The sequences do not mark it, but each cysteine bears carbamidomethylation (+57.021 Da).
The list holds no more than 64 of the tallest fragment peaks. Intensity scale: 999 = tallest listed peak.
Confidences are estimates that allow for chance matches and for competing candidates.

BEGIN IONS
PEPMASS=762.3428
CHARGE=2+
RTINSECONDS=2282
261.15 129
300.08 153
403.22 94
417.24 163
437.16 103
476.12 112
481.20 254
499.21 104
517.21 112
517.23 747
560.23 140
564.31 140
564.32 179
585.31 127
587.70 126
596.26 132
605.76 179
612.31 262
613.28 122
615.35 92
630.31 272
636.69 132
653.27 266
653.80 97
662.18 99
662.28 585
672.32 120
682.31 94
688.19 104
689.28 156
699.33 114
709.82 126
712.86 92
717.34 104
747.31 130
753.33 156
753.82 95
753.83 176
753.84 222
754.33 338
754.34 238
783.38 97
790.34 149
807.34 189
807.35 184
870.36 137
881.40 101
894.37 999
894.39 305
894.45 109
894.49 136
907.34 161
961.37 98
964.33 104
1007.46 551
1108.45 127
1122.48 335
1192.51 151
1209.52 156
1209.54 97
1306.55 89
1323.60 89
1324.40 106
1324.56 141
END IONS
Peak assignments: 261.15 is y3 | 417.24 is y5 | 564.31 is y6 | 807.34 is y7 | 894.37 is y8 | 1007.46 is y9 | 1122.48 is y10 | 1209.52 is y11 | 662.28 is y12++ | 517.23 is b5 | 630.31 is b6 | 717.34 is b7 | 596.26 is y11-H2O++ | 1306.55 is y12-NH3 | 653.27 is y12-H2O++ | 709.82 is y13-H2O++ | 499.21 is b5-H2O | 613.28 is b6-NH3 | 699.33 is b7-H2O | 753.33 is p-H2O++ | 753.83 is p-NH3++ | 753.84 is p-H2O++ M+1 | 754.34 is p-H2O++ M+2
Proposed peptides: {"SLNSDISY(ph)FGVGGK": "99%"}
Modifications: phosphorylation on Y8; Chemical formula: C64H99N16O25P; Monoisotopic mass: 1522.6705 Da; Matched intensity: 52%; Cleavages seen: 9 of 13; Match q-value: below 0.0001; Source protein: Structural maintenance of chromosomes flexible hinge domain-containing protein 1 (SMCHD1, A6NHR9); Organism: Homo sapiens; Measured neutral mass: 1522.671 Da

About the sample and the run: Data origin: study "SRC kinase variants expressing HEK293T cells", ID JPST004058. Species sampled: Homo sapiens. Recorded for this sample: strain: HEK293T; material: cell lysate; extract: TiO2 phosphopeptide enrichment. Enzyme: trypsin.